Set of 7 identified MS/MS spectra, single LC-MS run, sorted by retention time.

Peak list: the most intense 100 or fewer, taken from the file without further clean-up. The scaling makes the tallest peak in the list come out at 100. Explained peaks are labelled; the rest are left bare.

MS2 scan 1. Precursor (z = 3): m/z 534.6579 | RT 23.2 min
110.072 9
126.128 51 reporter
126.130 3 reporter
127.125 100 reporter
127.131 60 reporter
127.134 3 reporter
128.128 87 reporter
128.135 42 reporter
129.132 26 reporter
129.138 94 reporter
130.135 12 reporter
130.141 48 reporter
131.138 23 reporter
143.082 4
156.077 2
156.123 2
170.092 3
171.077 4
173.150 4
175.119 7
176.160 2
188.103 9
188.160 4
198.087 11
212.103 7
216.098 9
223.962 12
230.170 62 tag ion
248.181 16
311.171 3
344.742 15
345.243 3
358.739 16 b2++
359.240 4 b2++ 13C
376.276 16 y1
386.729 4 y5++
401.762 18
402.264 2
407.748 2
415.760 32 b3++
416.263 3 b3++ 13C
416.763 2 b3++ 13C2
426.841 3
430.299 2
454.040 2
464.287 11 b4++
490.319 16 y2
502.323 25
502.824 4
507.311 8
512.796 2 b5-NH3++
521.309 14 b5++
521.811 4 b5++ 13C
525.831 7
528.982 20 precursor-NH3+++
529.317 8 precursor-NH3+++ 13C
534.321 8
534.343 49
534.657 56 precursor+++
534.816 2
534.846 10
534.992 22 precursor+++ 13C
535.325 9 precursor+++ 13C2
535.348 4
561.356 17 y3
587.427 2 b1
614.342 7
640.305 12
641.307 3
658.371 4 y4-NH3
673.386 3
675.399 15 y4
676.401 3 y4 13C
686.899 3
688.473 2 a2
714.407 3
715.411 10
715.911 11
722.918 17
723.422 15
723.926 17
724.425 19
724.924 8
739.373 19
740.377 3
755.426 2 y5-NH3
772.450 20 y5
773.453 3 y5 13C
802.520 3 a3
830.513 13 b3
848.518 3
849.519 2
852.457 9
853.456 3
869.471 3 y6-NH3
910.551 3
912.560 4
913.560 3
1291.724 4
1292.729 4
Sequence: [+229.1629]-K[+229.1629]ENPNANK[+229.1629]
Assignment confidence: 0.99
Error: +0.8 ppm | Matched intensity: 67% | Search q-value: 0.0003 | Protein: Myosin-6 (Myh6, Q02566) | Taxon: Mus musculus | Observed mass: 1600.952 Da | Stretches of unproven order: none

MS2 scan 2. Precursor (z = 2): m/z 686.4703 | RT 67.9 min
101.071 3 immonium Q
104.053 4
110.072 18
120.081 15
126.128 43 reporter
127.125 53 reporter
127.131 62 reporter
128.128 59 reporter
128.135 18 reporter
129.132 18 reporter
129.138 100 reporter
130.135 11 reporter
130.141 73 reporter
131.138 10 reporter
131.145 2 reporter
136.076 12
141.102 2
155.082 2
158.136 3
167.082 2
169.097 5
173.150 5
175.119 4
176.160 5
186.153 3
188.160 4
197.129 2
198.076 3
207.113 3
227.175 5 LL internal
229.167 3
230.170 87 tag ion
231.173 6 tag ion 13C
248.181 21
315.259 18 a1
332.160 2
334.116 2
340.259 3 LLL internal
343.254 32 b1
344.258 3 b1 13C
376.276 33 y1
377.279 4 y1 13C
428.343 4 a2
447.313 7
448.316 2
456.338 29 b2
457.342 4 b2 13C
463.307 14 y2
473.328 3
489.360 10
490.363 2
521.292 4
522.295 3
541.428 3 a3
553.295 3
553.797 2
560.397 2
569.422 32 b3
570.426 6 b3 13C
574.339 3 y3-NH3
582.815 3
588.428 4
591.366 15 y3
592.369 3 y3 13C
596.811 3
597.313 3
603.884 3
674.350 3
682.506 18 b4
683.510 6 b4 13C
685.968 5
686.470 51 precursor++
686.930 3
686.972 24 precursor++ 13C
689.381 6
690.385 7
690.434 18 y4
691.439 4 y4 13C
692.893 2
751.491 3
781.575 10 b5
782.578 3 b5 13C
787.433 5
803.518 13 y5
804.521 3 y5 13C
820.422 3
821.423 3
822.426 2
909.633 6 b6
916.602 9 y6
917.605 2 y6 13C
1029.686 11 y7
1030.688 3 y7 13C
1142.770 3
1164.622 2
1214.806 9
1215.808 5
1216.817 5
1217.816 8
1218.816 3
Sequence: [+229.1629]-LLLLVQSK[+229.1629]
Assignment confidence: 0.99
Error: -0.5 ppm | Matched intensity: 79% | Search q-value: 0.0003 | Protein: Nucleolar protein 3 (Nol3, Q9D1X0) | Taxon: Mus musculus | Observed mass: 1370.926 Da | Stretches of unproven order: none

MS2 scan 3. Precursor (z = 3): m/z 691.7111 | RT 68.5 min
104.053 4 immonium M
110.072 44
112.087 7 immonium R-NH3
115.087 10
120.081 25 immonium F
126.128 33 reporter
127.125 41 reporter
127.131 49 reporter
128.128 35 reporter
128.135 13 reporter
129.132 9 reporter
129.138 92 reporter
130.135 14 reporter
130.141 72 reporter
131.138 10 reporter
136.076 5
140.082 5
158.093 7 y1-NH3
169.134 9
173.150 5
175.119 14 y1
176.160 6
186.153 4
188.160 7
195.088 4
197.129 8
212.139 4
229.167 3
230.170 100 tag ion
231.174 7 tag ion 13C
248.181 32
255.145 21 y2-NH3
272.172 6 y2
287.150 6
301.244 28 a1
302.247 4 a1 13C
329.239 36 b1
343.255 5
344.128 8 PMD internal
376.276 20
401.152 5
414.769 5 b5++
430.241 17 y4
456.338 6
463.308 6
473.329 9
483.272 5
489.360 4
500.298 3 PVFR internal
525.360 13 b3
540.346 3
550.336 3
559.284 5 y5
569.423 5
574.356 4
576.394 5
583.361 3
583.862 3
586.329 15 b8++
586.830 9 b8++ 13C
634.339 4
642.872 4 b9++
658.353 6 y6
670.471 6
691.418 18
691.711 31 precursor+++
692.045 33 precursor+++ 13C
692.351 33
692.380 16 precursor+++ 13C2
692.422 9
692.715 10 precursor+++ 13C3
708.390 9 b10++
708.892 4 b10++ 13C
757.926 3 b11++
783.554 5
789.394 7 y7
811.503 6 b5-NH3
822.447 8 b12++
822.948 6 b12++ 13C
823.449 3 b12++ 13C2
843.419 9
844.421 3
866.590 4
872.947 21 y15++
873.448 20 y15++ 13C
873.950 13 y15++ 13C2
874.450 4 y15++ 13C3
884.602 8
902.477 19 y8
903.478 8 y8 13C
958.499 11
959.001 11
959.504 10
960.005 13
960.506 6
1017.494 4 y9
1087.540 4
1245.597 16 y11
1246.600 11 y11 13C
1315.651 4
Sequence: [+229.1629]-VPVFRPMDLMVEASPR
Assignment confidence: 0.99
Error: +0.0 ppm | Matched intensity: 71% | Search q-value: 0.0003 | Protein: Serine/threonine-protein phosphatase 2A 55 kDa regulatory subunit B alpha isoform (Ppp2r2a, Q6P1F6) | Taxon: Mus musculus | Observed mass: 2072.111 Da | Stretches of unproven order: P2-V3, F4-R5, P6-M7, A13-S14

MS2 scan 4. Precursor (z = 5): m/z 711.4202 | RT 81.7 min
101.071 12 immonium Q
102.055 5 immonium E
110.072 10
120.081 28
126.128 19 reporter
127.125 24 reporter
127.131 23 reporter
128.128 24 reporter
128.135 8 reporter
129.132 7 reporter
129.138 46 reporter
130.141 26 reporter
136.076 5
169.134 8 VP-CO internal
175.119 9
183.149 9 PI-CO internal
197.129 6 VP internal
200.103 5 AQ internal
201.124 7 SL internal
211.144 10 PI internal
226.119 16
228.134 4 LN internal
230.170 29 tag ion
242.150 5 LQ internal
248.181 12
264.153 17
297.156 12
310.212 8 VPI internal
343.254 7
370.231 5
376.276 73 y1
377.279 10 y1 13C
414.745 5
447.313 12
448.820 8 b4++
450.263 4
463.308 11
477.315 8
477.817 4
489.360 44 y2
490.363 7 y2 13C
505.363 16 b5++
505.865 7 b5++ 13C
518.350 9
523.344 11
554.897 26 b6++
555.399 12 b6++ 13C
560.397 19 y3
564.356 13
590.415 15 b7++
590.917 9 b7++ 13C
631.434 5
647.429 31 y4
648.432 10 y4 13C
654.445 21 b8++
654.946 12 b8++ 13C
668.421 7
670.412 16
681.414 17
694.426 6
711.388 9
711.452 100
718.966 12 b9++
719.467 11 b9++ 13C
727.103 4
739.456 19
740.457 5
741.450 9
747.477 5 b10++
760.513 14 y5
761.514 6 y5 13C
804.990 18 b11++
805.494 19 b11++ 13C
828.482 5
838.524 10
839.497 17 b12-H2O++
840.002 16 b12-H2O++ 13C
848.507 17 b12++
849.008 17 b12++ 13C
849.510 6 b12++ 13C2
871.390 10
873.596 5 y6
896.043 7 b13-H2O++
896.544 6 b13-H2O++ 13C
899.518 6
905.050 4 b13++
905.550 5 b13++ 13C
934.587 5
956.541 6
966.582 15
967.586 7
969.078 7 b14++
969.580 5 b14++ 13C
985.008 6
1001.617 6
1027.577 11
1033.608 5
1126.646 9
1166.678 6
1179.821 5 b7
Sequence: [+229.1629]-K[+229.1629]VPILVAQEGDSLQQLNDSSVIISALK[+229.1629]
Assignment confidence: 0.99
Error: -2.8 ppm | Matched intensity: 62% | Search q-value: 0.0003 | Protein: Prostaglandin E synthase 2 (Ptges2, Q8BWM0) | Taxon: Mus musculus | Observed mass: 3552.065 Da | Stretches of unproven order: K1-I4, Q15-V21

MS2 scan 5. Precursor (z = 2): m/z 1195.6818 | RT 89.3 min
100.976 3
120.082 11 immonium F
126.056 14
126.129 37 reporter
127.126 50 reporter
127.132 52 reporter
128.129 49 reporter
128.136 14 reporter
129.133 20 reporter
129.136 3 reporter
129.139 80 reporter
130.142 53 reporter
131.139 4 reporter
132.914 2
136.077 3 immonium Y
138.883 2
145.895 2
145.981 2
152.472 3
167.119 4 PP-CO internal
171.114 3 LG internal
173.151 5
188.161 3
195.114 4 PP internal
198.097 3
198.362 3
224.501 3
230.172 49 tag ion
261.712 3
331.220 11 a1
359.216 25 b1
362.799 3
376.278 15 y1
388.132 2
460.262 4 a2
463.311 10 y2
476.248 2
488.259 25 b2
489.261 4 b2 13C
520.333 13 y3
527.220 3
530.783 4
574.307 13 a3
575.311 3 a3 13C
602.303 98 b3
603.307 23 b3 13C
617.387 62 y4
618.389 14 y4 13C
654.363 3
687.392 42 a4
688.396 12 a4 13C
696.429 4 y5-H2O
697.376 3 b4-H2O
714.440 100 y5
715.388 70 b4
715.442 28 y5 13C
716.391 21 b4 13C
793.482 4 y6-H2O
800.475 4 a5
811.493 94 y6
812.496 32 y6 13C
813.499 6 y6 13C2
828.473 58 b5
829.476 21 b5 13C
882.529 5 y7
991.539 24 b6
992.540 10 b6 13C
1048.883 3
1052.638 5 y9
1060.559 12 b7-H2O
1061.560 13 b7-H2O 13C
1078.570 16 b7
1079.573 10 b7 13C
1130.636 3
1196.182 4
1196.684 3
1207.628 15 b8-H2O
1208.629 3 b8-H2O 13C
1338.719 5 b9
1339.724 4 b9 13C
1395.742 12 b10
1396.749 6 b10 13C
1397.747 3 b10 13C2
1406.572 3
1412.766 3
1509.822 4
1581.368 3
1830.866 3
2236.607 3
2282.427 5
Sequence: [+229.1629]-EENIIYSFLGLAPPPGSK[+229.1629]
Assignment confidence: 0.90
Error: +8.0 ppm | Matched intensity: 93% | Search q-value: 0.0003 | Protein: SH3 domain-binding glutamic acid-rich protein (Sh3bgr, Q9WUZ7) | Taxon: Mus musculus | Observed mass: 2389.349 Da | Stretches of unproven order: F8-L9

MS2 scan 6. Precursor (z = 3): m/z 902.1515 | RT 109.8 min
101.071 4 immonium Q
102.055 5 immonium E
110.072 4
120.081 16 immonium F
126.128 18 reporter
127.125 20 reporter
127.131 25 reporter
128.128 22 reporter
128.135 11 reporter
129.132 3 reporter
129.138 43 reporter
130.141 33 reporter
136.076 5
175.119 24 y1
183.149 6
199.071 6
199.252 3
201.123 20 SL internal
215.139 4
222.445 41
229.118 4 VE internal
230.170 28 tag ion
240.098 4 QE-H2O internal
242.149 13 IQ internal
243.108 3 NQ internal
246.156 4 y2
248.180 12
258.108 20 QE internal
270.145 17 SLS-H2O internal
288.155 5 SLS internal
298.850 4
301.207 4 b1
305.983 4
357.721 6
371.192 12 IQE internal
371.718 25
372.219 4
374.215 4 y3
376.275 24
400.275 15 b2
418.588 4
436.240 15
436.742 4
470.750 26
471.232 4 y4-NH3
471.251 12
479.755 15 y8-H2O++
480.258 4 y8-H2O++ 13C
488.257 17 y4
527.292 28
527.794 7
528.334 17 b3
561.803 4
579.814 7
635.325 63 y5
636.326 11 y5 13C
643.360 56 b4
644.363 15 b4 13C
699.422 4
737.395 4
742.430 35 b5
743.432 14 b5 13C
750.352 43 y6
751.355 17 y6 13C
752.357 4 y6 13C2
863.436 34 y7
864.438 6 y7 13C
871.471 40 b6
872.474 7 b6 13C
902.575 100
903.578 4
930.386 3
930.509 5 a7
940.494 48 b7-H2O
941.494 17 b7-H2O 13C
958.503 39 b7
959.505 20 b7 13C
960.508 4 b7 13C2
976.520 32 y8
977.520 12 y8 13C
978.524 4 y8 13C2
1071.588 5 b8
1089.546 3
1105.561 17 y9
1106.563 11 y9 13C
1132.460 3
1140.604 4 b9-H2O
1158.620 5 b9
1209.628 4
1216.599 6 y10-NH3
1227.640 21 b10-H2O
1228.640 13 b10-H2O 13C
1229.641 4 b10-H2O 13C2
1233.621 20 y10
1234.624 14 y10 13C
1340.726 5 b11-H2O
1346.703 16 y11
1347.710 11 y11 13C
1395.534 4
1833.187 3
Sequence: [+229.1629]-AVQDVESLSSLIQEILDFNQAR
Assignment confidence: 0.99
Error: +1.6 ppm | Matched intensity: 74% | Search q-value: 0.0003 | Protein: E3 ubiquitin-protein ligase RNF14 (Rnf14, Q9JI90) | Taxon: Mus musculus | Observed mass: 2703.433 Da | Stretches of unproven order: S10-L11

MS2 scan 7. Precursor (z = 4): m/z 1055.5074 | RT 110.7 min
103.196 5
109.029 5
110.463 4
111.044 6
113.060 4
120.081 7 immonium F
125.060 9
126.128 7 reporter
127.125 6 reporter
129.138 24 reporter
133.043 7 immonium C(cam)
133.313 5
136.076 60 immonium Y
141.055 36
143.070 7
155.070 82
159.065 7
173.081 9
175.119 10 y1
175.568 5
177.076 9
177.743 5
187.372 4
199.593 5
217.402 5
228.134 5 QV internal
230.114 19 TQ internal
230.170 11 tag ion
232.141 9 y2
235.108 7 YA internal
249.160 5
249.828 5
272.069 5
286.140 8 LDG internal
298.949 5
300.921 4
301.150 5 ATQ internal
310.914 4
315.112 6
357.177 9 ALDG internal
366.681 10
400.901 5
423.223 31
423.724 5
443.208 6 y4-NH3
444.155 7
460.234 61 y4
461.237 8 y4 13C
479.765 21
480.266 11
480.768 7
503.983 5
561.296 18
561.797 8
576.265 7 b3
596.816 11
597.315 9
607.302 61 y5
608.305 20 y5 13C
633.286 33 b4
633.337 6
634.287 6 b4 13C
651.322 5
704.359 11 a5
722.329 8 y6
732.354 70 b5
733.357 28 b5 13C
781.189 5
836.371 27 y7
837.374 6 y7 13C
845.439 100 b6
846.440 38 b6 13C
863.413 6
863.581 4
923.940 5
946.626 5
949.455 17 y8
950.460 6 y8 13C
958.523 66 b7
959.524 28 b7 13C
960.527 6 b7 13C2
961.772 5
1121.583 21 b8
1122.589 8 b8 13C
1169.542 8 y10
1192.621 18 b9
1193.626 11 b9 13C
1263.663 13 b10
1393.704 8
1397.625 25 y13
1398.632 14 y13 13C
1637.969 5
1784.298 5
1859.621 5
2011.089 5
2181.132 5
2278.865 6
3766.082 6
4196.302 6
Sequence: [+229.1629]-DC[+57.0215]AGVILYAAEC[+57.0215]ATQVALDGIQC[+57.0215]LGGNGYINDFPMGR
Assignment confidence: 0.90
Error: +3.8 ppm | Matched intensity: 66% | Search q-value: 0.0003 | Protein: Isovaleryl-CoA dehydrogenase, mitochondrial (Ivd, Q9JHI5) | Taxon: Mus musculus | Observed mass: 4218.000 Da | Stretches of unproven order: D1-A3, E11-L24, G25-N27, G28-Y29, P34-M35

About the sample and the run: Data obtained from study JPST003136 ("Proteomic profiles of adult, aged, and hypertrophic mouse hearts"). Taxonomy: Mus musculus. The sample: strain: C57BL/6J; material: heart left ventricle. Enzyme used for proteolysis: trypsin. Acquisition: HCD on Q Exactive.